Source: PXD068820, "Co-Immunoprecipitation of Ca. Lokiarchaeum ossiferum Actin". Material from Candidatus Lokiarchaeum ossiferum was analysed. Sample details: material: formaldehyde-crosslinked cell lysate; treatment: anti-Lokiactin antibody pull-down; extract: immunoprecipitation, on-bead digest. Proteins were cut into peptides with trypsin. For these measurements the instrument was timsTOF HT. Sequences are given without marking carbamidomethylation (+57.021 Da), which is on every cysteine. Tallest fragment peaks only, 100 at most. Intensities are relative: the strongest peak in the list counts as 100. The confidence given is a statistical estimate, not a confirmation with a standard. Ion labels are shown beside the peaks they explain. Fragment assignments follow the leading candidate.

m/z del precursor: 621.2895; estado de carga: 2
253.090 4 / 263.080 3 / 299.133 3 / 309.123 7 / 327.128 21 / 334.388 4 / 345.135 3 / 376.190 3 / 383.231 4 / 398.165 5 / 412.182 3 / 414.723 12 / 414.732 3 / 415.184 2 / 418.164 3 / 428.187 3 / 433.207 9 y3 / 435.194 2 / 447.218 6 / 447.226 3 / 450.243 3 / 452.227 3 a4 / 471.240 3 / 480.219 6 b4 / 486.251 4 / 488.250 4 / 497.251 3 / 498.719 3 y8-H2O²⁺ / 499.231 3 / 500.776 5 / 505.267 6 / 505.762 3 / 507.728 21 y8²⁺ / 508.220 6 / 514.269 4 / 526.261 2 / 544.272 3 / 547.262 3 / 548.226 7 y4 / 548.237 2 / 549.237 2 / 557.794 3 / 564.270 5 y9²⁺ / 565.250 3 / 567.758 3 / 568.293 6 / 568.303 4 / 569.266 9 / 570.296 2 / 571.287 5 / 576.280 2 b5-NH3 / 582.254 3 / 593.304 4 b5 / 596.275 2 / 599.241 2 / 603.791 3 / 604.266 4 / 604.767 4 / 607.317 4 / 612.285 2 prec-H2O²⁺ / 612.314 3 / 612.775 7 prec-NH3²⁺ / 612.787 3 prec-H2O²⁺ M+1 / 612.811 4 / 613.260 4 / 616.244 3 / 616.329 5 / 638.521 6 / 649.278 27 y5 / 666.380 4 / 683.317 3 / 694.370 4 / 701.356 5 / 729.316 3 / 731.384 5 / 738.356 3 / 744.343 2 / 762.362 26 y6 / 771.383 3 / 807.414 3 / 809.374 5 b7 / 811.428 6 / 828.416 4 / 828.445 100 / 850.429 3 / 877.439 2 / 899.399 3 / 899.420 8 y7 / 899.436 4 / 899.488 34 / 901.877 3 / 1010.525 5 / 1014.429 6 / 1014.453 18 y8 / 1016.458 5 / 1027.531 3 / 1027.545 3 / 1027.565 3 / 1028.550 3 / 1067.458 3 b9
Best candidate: NIDHLTDEER (99%)
PTMs: none
Chemical formula: C50H80N16O21
Matched intensity: 27%
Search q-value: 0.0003
Taxon: Candidatus Lokiarchaeum